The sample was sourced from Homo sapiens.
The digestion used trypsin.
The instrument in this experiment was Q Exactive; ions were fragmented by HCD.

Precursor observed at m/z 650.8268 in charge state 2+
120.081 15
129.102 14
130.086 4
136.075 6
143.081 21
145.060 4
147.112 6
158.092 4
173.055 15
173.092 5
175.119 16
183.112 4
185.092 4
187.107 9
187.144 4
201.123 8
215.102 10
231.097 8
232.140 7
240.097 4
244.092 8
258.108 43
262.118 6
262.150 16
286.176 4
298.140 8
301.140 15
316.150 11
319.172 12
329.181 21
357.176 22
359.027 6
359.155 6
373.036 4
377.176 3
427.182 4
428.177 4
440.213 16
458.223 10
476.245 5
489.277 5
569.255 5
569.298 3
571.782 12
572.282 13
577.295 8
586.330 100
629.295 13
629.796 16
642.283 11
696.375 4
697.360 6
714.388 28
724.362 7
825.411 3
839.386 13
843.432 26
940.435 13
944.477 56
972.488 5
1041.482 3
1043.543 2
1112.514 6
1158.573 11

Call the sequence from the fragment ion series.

Precursor: m/z 650.8268; charge: 2+; neutral mass: 1299.639 Da.

From the C-terminus, the y series, with water plus one proton (19.018) as its origin:
y1 175.119: +156.101 = R
y2 232.140: +57.021 = G
y3 319.172: +87.032 = S
y5 489.277: +170.105 = a gap that could be A + V, or G + L/I
y6 586.330: +97.053 = P
y7 714.388: +128.058 = Q
y8 843.432: +129.044 = E
y9 944.477: +101.045 = T
y10 1043.543: +99.066 = V
y11 1158.573: +115.030 = D
Last y ion to whole peptide (MH+): 142.07 = a gap consistent with A + A

The b ladder begins at 1.007 (a proton) and is read from the N-terminus:
b(n) 143.081: +142.074 = a gap consistent with A + A
b(n) 258.108: +115.027 = D
b(n) 357.176: +99.068 = V
b(n) 458.223: +101.047 = T

Together the steps give [gap 142.074]DVTEQP[gap 170.105]SGR, with each open stretch written as its mass.

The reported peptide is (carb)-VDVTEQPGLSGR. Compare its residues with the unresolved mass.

142.074: (carb)-V, 142.074 by calculation
170.105: GL, 170.106 by calculation
Whole peptide: calculated 1299.642 Da, measured 1299.639.

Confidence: probable
Assigned peaks: 586.330 (y6) | 944.477 (y9) | 258.108 (b2) | 714.388 (y7) | 843.432 (y8) | 357.176 (b3) | 143.081 (b1) | 329.181 (a3) | 175.119 (y1) | 440.213 (b4-H2O) | 319.172 (y3) | 1158.573 (y11) | 316.150 (int(DVT)) | 215.102 (int(DV)) | 458.223 (b4) | 187.107 (int(DV-CO)) | 231.097 (int(TE)) | 201.123 (int(VT)) | 298.140 (int(DVT-H2O)) | 232.140 (y2) | 359.155 (int(TEQ)) | 697.360 (y7-NH3) | 489.277 (y5) | 569.255 (b5-H2O) | 240.097 (b2-H2O) | 696.375 (y7-H2O) | 145.060 (int(SG)) | 158.092 (y1-NH3) | 183.112 (int(VT-H2O)) | 569.298 (y6-NH3) | 1043.543 (y10)